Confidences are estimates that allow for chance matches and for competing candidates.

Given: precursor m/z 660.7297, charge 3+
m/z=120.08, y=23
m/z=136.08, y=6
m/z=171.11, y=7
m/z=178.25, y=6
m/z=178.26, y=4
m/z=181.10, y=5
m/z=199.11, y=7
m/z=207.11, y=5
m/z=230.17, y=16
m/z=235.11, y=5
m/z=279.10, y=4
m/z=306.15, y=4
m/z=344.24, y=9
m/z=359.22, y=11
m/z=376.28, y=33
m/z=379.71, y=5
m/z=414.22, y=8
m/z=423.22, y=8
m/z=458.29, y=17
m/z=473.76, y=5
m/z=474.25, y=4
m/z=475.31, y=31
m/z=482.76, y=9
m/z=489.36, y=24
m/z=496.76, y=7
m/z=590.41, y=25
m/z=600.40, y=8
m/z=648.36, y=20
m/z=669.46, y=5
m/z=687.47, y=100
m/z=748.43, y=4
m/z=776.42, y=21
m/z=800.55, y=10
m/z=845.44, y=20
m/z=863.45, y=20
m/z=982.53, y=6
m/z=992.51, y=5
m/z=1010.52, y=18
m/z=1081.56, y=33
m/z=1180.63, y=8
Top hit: [+229.1629]-EVW[+3.9949]QSFAVLPTIK[+229.1629]
Confidence in the match: high, 90%
Chemical formula: C88[13C]8H152N18[15N]2O24
Error: +8.8 ppm
Share of listed intensity explained: 82%
Bonds covered: 12 of 12
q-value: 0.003
Ions assigned:
  120.08 imm. F
  171.11 internal-AV
  181.10 internal-PT-H2O
  199.11 internal-PT
  207.11 internal-SF-CO
  230.17 tag ion
  235.11 internal-SF
  306.15 internal-SFA
  344.24 y4++
  359.22 b1+
  376.28 y1+
  458.29 b2+
  489.36 y2+
  590.41 y3+
  648.36 b3+
  669.46 y4-H2O+
  687.47 y4+
  748.43 a4+
  776.42 b4+
  800.55 y5+
  845.44 b5-H2O+
  863.45 b5+
  982.53 a6+
  992.51 b6-H2O+
  1010.52 b6+
  1081.56 b7+
  1180.63 b8+

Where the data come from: Derived from Desulfitobacterium hafniense DCB-2. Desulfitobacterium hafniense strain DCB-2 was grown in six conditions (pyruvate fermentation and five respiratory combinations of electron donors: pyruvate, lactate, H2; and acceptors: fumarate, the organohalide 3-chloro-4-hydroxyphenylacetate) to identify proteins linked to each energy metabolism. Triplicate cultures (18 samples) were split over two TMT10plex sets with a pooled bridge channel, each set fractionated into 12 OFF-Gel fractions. Conditions of this sample: strain: DCB-2; material: cells; extract: OFF-Gel peptide fraction; fraction: 07. Proteolysis: trypsin. Fragmentation was carried out by HCD, with Orbitrap Fusion Lumos as the instrument.